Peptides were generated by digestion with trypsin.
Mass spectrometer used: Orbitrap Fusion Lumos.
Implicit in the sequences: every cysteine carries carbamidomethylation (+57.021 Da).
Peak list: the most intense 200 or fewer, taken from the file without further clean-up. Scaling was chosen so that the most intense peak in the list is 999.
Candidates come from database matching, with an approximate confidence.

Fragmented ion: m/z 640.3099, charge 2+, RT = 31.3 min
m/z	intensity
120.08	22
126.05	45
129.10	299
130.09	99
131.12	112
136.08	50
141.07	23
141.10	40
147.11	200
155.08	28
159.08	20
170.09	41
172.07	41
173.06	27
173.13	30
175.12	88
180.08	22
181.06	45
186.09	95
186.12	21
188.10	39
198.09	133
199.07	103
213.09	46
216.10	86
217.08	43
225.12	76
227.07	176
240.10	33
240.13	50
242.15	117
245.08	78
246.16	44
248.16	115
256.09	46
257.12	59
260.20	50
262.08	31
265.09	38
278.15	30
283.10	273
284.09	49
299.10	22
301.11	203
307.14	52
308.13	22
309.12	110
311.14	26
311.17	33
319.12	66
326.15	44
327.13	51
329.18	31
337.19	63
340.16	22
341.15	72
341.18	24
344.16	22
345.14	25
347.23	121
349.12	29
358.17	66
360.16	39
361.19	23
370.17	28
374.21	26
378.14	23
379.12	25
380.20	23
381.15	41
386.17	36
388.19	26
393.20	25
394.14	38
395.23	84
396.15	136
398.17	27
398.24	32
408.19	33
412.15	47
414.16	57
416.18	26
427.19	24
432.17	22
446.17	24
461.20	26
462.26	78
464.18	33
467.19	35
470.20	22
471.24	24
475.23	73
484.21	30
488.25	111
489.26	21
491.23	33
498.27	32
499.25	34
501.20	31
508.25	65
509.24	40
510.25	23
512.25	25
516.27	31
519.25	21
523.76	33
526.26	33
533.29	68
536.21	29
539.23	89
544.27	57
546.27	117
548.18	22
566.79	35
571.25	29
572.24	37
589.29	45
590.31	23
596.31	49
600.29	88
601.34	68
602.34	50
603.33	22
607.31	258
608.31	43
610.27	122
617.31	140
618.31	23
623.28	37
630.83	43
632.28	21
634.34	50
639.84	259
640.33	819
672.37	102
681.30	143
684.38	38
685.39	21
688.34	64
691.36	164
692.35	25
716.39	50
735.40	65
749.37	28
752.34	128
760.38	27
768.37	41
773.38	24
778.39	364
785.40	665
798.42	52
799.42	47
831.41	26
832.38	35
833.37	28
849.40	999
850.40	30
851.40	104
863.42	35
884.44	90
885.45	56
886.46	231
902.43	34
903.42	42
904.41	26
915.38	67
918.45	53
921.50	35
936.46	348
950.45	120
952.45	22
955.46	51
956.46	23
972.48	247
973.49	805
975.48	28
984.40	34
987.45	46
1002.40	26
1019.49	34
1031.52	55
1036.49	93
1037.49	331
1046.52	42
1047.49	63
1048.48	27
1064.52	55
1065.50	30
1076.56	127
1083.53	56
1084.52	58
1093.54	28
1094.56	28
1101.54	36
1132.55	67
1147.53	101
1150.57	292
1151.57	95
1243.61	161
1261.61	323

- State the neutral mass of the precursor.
  1278.605 Da, obtained as 2 × (m/z − 1.00728).

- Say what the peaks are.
  147.11 → y1+
260.20 → y2+
347.23 → y3+
462.26 → y4+
533.29 → y5+
634.34 → y6+
691.36 → y7+
778.39 → y8+
936.46 → y10+
1064.52 → y11+
216.10 → b2+
344.16 → b3+
129.10 → y1-H2O+
130.09 → y1-NH3+
516.27 → y5-NH3+
617.31 → y6-NH3+
760.38 → y8-H2O+
831.41 → y9-H2O+
918.45 → y10-H2O+
1046.52 → y11-H2O+
1047.49 → y11-NH3+
523.76 → y11-H2O++
198.09 → b2-H2O+
199.07 → b2-NH3+
326.15 → b3-H2O+
327.13 → b3-NH3+
414.16 → b4-NH3+
571.25 → b6-H2O+
572.24 → b6-NH3+
915.38 → b10-H2O+
188.10 → a2+
345.14 → int GTAD
618.31 → y6-NH3+ isotope

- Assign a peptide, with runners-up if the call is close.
  QSQSASGTADSLK
Confidence in the match: 99%
Not ruled out: none close
Further peaks fit a co-eluting peptide: IQSSNM(+15.99)LNQAR/2 at m/z 639.32, with y1+ 175.12, b2+ 242.15, y2+ 246.16, b3+ 329.18, y3+ 374.21, y4+ 488.25, y5+ 601.34